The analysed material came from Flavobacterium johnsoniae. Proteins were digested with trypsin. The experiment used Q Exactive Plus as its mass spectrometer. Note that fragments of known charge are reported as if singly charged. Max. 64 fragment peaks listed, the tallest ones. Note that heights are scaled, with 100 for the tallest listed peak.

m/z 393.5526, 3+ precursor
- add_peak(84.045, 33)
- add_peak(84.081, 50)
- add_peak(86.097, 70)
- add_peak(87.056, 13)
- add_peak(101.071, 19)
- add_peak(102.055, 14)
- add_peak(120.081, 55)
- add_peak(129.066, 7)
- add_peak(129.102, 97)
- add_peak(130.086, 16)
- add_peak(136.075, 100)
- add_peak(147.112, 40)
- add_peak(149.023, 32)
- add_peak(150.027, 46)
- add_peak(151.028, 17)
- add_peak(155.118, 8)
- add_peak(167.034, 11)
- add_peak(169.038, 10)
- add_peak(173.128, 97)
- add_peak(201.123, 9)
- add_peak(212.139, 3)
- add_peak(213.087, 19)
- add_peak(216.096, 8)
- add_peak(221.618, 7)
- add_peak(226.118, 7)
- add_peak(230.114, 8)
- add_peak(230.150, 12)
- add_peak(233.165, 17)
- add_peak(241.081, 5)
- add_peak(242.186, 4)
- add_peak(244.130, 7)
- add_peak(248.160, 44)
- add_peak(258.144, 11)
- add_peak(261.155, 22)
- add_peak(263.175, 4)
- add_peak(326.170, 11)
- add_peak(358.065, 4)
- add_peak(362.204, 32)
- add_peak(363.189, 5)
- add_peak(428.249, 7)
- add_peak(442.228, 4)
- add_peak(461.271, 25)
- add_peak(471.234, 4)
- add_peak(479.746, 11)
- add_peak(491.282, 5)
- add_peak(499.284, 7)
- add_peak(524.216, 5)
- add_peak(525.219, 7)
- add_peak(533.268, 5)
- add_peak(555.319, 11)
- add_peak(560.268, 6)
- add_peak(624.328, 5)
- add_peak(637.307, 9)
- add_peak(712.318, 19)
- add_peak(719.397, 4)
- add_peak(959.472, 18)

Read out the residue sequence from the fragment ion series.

Precursor at m/z 393.5526 and 3+, hence neutral mass 1177.636 Da.

y series (read from the C-terminus; start 19.018, water plus a proton):
y1 147.112: +128.094 = K
y2 261.155: +114.043 = N
y3 362.204: +101.049 = T
y4 461.271: +99.067 = V
y5 624.328: +163.057 = Y
From the final y ion to the full peptide (MH+): 554.32 = unidentified residues

b-ion ladder, read starting at the N-terminus, from a single proton (1.007):
b2 230.150: +229.143 = a gap that fits K + T (order open)
b4 442.228: +212.078 = a gap that fits D + P (order open)
b5 555.319: +113.091 = L/I

What the steps support is [229.143 Da][212.078 Da]LYVTNK; they leave the rest open. L is written for L/I.

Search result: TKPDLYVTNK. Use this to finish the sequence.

TK accounts for the 229.143 gap (calc. 229.143).
PD accounts for the 212.078 gap (calc. 212.080).
Total: 1177.634 Da calculated, 1177.636 Da from the precursor.

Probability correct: 99%
Identified fragments: {"y1": 147.112, "y2": 261.155, "y3": 362.204, "y4": 461.271, "y5": 624.328, "b2": 230.150, "b4": 442.228, "b4 2+": 221.618, "b5": 555.319, "y1-H2O": 129.102, "y1-NH3": 130.086, "y2-NH3": 244.130, "b2-H2O": 212.139, "int(PDL)": 326.170, "Imm-K-NH3": 84.081, "Imm-L/I": 86.097, "Imm-N": 87.056, "Imm-Y": 136.075}